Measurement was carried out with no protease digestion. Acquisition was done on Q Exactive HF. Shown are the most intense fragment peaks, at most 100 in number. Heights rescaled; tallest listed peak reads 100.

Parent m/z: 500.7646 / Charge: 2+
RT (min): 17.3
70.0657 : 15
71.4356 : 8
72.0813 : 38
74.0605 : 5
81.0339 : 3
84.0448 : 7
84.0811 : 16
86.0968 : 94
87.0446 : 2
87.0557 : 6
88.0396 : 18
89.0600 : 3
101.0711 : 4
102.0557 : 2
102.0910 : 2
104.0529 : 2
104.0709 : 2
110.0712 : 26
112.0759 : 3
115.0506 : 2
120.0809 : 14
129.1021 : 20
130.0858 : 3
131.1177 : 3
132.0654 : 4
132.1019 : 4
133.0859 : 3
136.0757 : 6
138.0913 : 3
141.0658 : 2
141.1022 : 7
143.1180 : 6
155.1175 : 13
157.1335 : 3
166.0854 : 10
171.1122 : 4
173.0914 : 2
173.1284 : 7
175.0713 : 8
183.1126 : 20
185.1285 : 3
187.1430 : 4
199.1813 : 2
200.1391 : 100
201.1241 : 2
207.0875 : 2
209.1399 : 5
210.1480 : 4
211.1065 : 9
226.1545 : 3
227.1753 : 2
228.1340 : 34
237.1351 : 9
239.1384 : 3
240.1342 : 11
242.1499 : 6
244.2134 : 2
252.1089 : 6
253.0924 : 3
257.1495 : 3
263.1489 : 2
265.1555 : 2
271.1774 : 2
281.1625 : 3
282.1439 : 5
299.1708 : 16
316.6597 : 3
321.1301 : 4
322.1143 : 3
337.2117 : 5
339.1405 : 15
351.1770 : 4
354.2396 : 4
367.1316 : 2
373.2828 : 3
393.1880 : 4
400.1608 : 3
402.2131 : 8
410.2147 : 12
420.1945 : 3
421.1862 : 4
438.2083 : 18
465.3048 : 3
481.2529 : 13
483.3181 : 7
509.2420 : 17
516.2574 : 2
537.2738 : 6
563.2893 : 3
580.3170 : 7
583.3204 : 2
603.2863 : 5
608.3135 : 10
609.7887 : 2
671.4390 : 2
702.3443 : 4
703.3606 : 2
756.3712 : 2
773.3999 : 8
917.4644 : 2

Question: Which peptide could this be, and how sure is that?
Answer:
1) NLAVSNHVF, almost certain, 99%

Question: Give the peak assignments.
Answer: 166.09 = y1, 265.16 = y2, 402.21 = y3, 516.26 = y4, 603.29 = y5, 702.34 = y6, 773.40 = y7, 228.13 = b2, 299.17 = b3, 756.37 = y7-NH3, 211.11 = b2-NH3, 281.16 = b3-H2O, 282.14 = b3-NH3, 87.06 = a1, 200.14 = a2, 271.18 = a3, 143.12 = int AV-CO, 157.13 = int LA-CO, 171.11 = int AV, 185.13 = int LA, 209.14 = int HV-CO, 237.14 = int HV, 252.11 = int NH, 321.13 = int SNH-H2O, 339.14 = int SNH, 351.18 = int NHV, 438.21 = int VSNH, 72.08 = imm(V), 86.10 = imm(L/I), 110.07 = imm(H), 120.08 = imm(F)